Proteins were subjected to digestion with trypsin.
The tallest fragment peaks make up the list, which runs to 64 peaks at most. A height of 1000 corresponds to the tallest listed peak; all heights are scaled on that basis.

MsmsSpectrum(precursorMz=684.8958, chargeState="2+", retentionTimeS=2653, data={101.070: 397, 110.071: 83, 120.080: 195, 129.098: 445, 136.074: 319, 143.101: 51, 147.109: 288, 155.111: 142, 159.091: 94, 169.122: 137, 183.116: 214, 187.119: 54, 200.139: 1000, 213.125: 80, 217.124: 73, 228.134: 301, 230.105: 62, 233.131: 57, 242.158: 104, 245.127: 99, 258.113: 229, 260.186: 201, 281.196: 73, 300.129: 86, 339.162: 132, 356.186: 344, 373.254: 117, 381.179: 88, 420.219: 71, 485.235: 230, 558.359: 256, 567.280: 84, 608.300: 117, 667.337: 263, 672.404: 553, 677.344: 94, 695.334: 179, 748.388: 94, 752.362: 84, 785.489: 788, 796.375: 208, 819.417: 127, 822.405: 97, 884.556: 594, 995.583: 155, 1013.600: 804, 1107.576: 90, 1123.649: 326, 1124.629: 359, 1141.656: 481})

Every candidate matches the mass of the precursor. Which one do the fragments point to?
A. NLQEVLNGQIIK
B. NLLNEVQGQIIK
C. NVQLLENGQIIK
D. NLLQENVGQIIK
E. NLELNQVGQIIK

It is A, NLQEVLNGQIIK.

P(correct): 99%
Fragment assignments:
101.070 immonium Q
200.139 a2
228.134 b2
300.129 int NGQ
339.162 b3-NH3
485.235 b4
558.359 y5
567.280 b5-NH3
672.404 y6
785.489 y7
884.556 y8
995.583 y9-H2O
1013.600 y9
1123.649 y10-H2O
1124.629 y10-NH3
1141.656 y10